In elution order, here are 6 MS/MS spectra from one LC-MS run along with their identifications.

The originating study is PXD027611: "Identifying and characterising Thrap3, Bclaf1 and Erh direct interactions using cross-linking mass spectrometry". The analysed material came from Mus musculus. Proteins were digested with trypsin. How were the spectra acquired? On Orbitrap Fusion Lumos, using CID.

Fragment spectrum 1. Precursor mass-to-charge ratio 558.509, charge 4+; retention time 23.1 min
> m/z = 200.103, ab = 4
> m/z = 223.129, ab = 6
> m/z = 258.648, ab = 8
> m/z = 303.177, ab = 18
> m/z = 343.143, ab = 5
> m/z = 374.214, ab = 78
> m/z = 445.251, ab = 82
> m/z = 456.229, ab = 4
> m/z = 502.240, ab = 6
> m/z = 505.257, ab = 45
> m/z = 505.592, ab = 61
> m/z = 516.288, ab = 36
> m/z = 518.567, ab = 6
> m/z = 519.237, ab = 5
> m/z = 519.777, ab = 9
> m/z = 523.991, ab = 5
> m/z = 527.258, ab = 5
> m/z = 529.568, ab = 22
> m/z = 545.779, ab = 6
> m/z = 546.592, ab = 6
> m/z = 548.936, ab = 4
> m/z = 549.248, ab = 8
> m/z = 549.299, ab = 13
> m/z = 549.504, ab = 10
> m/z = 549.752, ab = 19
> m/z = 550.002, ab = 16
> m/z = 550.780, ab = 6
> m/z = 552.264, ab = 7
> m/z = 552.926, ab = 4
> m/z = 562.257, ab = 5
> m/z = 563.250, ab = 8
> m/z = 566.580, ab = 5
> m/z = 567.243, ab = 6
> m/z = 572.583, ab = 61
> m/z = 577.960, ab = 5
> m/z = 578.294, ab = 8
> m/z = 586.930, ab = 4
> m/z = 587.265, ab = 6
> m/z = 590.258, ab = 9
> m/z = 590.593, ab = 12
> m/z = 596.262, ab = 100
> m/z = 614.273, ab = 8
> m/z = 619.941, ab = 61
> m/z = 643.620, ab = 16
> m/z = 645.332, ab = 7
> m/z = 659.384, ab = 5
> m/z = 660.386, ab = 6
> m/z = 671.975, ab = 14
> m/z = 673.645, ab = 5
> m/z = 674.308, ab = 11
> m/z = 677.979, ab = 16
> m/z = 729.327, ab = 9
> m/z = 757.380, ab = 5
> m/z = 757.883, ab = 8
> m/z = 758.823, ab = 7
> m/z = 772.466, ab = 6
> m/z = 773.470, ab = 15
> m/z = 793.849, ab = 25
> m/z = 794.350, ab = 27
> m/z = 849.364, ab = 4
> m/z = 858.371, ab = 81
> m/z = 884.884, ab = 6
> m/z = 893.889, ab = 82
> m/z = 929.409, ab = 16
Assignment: AQEEEAKRQEEEEEAAAQR
Estimated confidence: good
Formula: C88H143N29O39 | From protein: 28S rRNA (uridine-N(3))-methyltransferase (Spout1, Q3UHX9)
Peaks accounted for: 200.103 b2, 223.129 y4(2+), 258.648 y5(2+), 303.177 y2, 374.214 y3, 445.251 y4, 516.288 y5, 529.568 b13(3+), 548.936 y14(3+), 572.583 b14(3+), 596.262 b15(3+), 619.941 b16(3+), 643.620 b17(3+), 645.332 y6, 677.979 y17(3+), 729.327 b12(2+), 793.849 b13(2+), 794.350 b13(2+)+i, 849.364 b14-18(2+), 858.371 b14(2+), 884.884 b15-18(2+), 893.889 b15(2+), 929.409 b16(2+)

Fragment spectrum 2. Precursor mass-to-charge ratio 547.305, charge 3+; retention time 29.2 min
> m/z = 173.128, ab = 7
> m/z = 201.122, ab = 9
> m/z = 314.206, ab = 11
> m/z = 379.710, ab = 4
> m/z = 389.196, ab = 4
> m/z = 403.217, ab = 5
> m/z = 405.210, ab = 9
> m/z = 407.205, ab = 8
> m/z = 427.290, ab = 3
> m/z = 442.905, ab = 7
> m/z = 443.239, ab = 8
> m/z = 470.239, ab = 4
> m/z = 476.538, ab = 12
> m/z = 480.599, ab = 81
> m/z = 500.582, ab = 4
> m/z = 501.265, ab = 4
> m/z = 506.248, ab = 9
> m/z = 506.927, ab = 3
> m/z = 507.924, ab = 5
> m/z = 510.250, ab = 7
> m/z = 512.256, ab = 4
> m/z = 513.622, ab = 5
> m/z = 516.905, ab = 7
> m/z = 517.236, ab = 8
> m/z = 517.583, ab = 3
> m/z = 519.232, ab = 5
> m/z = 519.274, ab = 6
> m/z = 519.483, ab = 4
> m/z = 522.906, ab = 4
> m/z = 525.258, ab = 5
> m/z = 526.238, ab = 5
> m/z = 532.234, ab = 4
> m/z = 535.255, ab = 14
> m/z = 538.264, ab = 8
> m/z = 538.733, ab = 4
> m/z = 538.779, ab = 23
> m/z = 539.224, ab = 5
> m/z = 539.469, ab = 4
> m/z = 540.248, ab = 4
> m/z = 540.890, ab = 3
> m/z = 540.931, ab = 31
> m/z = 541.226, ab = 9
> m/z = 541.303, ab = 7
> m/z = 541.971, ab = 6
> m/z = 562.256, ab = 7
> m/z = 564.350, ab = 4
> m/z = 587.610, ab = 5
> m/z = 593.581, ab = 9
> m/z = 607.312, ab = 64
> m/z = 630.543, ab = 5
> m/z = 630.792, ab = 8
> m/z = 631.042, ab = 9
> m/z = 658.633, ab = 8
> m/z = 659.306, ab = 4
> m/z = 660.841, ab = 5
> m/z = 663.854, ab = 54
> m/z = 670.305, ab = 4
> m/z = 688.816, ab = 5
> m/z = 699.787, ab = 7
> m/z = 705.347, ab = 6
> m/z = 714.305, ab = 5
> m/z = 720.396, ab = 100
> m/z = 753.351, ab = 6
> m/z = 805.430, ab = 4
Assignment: TVILHDRPEVAHPR
Estimated confidence: good
Formula: C72H118N24O20 | From protein: SAFB-like transcription modulator (Sltm, Q8CH25)
Peaks accounted for: 173.128 a2, 201.122 b2, 314.206 b3, 403.217 y7(2+), 427.290 b4, 442.905 y11(3+), 443.239 y11(3+)+i, 480.599 y12(3+), 506.248 internal HDRP, 513.622 y13(3+), 538.779 y9(2+), 541.303 p-18(3+), 564.350 b5, 607.312 y10(2+), 663.854 y11(2+), 720.396 y12(2+), 805.430 y7

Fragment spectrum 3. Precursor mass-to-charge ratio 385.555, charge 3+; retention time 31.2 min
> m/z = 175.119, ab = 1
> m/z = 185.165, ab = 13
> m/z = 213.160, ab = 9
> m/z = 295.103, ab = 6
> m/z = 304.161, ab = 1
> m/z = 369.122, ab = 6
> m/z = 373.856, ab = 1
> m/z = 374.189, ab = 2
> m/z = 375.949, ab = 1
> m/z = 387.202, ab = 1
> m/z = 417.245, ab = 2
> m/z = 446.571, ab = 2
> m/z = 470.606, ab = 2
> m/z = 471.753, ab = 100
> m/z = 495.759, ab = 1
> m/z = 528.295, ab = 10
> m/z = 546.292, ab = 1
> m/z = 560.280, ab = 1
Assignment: VIGIPEKENR
Estimated confidence: good
Formula: C50H87N15O16 | From protein: LINE-1 type transposase domain-containing protein 1 (L1td1, Q587J6)
Peaks accounted for: 175.119 y1, 185.165 a2, 213.160 b2, 471.753 y8(2+), 528.295 y9(2+)

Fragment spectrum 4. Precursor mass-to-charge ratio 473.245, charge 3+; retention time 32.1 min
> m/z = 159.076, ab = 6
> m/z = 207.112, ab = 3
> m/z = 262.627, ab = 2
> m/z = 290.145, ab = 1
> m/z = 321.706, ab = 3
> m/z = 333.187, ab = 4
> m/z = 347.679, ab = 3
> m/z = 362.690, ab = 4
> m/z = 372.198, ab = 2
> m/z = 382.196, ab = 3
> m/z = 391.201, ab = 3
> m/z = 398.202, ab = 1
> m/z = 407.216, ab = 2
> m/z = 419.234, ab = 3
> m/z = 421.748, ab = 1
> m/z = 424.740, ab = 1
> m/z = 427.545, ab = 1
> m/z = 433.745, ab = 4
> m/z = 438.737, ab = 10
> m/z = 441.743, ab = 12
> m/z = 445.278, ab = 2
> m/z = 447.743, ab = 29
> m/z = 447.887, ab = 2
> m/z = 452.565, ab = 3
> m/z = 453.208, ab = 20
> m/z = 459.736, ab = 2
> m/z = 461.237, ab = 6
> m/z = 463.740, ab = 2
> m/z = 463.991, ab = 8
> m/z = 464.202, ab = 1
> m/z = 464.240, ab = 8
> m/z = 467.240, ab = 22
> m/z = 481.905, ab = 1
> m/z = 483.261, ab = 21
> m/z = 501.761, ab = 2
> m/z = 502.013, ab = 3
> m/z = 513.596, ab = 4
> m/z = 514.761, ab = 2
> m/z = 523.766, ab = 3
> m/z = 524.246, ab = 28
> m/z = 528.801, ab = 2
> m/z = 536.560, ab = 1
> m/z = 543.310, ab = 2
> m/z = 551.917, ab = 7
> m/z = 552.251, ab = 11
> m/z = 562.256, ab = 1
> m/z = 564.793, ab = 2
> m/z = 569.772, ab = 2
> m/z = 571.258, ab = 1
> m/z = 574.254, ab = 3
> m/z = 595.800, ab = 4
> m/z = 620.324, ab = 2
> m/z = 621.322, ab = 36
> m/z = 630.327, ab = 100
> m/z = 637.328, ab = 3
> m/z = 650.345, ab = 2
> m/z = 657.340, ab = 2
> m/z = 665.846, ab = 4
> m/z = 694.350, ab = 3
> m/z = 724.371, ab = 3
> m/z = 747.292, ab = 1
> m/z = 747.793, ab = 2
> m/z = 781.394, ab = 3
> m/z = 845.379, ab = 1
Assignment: SAGRPPGTGLAYDR
Estimated confidence: firm
Formula: C60H96N20O20 | From protein: Histone-lysine N-methyltransferase SETD2 (Setd2, E9Q5F9)
Peaks accounted for: 159.076 b2, 262.627 y4(2+), 290.145 y2, 347.679 y6(2+), 362.690 b8(2+), 372.198 b4, 382.196 b9-18(2+), 391.201 b9(2+), 398.202 y7(2+), 438.737 b10-18(2+), 447.743 b10(2+), 453.208 y3, 467.240 p-18(3+), 483.261 b11(2+), 514.761 y10-18(2+), 523.766 y10(2+), 524.246 y4, 564.793 b12(2+), 621.322 y12-18(2+), 630.327 y12(2+), 637.328 y5, 665.846 y13(2+), 694.350 y6, 724.371 b8, 781.394 b9

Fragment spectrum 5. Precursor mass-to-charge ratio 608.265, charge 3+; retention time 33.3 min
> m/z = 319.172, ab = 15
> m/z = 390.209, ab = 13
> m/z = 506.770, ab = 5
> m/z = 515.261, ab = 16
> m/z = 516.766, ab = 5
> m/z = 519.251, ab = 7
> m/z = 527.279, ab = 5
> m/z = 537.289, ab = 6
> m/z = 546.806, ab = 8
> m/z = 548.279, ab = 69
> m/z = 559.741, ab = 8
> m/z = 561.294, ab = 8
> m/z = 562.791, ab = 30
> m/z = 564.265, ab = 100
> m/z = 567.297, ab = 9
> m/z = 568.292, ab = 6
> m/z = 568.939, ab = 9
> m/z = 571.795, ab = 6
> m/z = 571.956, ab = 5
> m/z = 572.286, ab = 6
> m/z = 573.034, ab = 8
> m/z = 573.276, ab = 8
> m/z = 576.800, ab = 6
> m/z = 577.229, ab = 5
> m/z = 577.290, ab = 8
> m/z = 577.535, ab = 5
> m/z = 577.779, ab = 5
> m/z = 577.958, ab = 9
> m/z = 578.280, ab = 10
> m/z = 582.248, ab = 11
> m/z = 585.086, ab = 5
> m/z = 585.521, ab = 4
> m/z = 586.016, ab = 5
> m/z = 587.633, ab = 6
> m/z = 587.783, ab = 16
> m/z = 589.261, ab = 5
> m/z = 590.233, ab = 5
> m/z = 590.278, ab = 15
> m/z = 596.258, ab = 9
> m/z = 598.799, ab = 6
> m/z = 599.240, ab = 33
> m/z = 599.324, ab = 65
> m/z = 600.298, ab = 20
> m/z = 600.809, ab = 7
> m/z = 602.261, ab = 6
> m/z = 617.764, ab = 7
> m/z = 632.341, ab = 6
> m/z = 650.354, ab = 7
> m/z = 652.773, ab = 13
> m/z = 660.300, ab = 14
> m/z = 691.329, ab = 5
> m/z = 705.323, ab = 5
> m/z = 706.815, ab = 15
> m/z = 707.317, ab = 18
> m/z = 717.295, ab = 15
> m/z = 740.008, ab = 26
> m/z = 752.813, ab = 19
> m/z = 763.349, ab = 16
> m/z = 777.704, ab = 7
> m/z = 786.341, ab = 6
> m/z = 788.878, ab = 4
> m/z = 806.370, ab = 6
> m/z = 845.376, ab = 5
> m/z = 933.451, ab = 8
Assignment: YAGPEAAGQGDTDAEAGSR
Estimated confidence: good
Formula: C73H111N23O32 | From protein: ATP-dependent RNA helicase DDX51 (Ddx51, Q6P9R1)
Peaks accounted for: 319.172 y3, 390.209 y4, 519.251 y5, 572.286 y6-18, 582.248 y12(2+), 589.261 b6, 590.278 y6, 602.261 p-18(3+), 617.764 y13(2+), 660.300 b7, 705.323 y7, 786.341 y17-17(2+), 806.370 y8, 845.376 b9

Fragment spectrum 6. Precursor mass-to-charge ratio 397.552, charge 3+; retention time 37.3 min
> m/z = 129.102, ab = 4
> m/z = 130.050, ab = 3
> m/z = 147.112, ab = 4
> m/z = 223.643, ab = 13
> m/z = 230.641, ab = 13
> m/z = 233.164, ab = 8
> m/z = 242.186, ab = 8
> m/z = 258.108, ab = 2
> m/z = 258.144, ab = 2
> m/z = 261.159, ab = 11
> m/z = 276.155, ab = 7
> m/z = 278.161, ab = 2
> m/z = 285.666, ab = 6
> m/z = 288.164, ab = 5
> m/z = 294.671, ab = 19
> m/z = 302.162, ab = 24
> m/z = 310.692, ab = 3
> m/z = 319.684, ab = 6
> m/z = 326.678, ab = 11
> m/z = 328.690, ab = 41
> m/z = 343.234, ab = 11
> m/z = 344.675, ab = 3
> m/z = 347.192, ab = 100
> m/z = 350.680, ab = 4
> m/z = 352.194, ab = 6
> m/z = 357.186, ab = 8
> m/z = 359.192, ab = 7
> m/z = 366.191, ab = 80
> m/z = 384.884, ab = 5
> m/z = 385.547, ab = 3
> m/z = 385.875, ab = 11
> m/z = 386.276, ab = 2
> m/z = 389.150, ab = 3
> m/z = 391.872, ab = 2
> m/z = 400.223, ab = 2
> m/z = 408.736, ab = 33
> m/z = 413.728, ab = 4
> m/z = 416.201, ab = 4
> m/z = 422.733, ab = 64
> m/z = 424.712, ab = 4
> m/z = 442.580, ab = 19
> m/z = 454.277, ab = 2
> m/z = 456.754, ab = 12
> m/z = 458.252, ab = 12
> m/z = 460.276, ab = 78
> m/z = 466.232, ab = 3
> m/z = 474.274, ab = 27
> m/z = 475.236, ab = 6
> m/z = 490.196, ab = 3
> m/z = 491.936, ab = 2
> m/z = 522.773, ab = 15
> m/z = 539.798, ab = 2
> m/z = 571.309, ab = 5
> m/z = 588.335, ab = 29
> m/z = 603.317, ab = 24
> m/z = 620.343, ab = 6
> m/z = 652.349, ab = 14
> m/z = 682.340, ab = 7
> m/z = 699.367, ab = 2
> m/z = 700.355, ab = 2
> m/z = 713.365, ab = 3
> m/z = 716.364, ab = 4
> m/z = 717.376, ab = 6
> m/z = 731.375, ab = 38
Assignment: KLTMEQIAEK
Estimated confidence: firm
Formula: C51H91N13O17S | From protein: DNA-directed RNA polymerase II subunit RPB1 (Polr2a, P08775)
Peaks accounted for: 129.102 y1-18, 147.112 y1, 230.641 y4(2+), 242.186 b2, 258.108 internal EQ, 258.144 y2-18, 276.155 y2, 285.666 y5-18(2+), 294.671 y5(2+), 302.162 b5(2+), 343.234 b3, 347.192 y3, 350.680 y6-17(2+), 357.186 b6-18(2+), 359.192 y6(2+), 366.191 b6(2+), 389.150 internal MEQ, 413.728 b7-18(2+), 416.201 y7-17(2+), 422.733 b7(2+), 424.712 y7(2+), 458.252 b8(2+), 460.276 y4, 466.232 y8-18(2+), 474.274 b4, 475.236 y8(2+), 490.196 internal TMEQ, 522.773 b9(2+), 571.309 y5-17, 588.335 y5, 603.317 b5, 699.367 y6-18, 700.355 y6-17, 713.365 b6-18, 717.376 y6, 731.375 b6